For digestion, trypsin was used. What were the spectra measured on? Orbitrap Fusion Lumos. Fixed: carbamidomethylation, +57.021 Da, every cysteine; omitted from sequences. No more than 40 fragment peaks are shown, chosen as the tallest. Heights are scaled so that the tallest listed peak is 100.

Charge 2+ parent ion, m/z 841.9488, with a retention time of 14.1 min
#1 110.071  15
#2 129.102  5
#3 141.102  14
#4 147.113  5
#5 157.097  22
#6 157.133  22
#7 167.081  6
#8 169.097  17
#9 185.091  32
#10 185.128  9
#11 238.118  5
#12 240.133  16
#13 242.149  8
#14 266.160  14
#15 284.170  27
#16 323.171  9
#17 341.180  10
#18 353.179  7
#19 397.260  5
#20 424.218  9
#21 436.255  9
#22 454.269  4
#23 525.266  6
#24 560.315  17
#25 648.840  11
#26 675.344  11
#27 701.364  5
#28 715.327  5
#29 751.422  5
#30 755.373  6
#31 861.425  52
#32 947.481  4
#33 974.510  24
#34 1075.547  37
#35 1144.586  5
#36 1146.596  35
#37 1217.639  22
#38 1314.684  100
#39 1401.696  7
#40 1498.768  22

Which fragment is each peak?
1314.684 y11 | 861.425 y6 | 1075.547 y8 | 1146.596 y9 | 185.091 internal PS | 284.170 y2 | 974.510 y7 | 157.097 internal PS-CO | 1217.639 y10 | 1498.768 y13 | 157.133 a2 | 560.315 y4 | 169.097 internal PA | 240.133 internal PAA | 110.071 immonium H | 266.160 y2-H2O | 141.102 internal PA-CO | 648.840 y11-H2O++ | 675.344 y5 | 341.180 internal PAAT | 185.128 b2 | 424.218 internal PSPAA | 353.179 internal PSPA | 1401.696 y12 | 167.081 internal PS-H2O | 525.266 internal PSPAAT | 701.364 y12++ | 147.113 y1 | 397.260 y3 | 129.102 y1-H2O | 454.269 internal PAATI

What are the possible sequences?
ALPSPAATIWDYIHK, very strong, 99%

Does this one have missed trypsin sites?
No.

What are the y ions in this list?
y1, y2, y3, y4, y5, y6, y7, y8, y9, y10, y11, y12 and y13.